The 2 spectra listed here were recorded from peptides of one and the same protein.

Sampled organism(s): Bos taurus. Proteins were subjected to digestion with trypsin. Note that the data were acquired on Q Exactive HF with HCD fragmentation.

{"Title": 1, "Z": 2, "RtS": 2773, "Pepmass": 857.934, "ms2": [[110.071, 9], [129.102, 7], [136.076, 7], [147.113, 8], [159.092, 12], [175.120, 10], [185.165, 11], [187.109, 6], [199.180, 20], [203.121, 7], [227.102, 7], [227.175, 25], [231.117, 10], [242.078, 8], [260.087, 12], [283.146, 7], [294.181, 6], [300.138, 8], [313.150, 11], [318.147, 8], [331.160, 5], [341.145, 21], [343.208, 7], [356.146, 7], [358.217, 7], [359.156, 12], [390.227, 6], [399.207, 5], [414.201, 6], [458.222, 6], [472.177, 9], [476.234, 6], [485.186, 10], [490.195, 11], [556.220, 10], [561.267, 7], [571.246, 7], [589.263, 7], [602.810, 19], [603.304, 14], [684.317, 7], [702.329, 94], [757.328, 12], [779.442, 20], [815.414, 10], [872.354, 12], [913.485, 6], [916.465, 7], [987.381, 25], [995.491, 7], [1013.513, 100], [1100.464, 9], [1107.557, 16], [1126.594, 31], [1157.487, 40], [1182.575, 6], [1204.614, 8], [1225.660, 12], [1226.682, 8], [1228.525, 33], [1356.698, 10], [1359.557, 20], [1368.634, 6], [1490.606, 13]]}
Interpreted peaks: 147.113 (y1 +K) | 476.234 (y4 +EEA) | 702.329 (y6 +PE) | 815.414 (y7 +I) | 916.465 (y8 +T) | 1013.513 (y9 +P) | 1126.594 (y10 +L) | 1225.660 (y11 +V) | 1356.698 (y12 +M) | 260.087 (b3 +GDS) | 359.156 (b4 +V) | 490.195 (b5 +M) | 589.263 (b6 +V) | 129.102 (y1-H2O) | 458.222 (y4-H2O) | 684.317 (y6-H2O) | 242.078 (b3-H2O) | 341.145 (b4-H2O) | 331.160 (a4) | 561.267 (a6) | 187.109 (int. SV) | 203.121 (int. VM-CO) | 227.102 (int. PE) | 231.117 (int. VM) | 300.138 (int. SVM-H2O) | 318.147 (int. SVM) | 356.146 (int. PEE) | 485.186 (int. PEEE) | 556.220 (int. PEEEA)
Match: GDSVMVLPTIPEEEAK (prob. 99%)

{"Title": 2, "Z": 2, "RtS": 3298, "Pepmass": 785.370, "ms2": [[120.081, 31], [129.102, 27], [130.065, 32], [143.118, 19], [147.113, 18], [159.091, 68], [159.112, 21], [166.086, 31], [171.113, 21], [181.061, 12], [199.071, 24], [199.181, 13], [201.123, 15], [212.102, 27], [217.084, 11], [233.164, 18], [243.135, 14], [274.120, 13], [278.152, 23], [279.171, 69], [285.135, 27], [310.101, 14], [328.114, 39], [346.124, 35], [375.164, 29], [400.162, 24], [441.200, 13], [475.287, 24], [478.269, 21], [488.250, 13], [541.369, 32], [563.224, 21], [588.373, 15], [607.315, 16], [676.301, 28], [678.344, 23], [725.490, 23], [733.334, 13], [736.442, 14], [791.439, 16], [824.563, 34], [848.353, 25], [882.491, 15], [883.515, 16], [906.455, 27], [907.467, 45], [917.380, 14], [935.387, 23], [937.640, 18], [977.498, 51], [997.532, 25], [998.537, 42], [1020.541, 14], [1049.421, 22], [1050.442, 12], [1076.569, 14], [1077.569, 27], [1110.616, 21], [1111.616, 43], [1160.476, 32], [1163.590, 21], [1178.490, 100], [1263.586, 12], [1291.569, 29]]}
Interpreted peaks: 166.086 (y1 +F) | 279.171 (y2 +L) | 285.135 (b2 +FH) | 400.162 (b3 +D) | 563.224 (b4 +Y) | 676.301 (b5 +L) | 733.334 (b6 +G) | 848.353 (b7 +D) | 935.387 (b8 +S) | 1178.490 (b10 +WG) | 1291.569 (b11 +I) | 917.380 (b8-H2O) | 1160.476 (b10-H2O) | 1263.586 (a11) | 120.081 (imm F) | 159.091 (imm W)
Match: FHDYLGDSWGILF (prob. 99%)

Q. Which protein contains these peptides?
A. Peroxiredoxin-6 (PRDX6, O77834).

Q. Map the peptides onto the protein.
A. FHDYLGDSWGILF (25-37), GDSVMVLPTIPEEEAK (184-199).

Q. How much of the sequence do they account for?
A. The protein has 224 residues and they cover 29 of them (13%).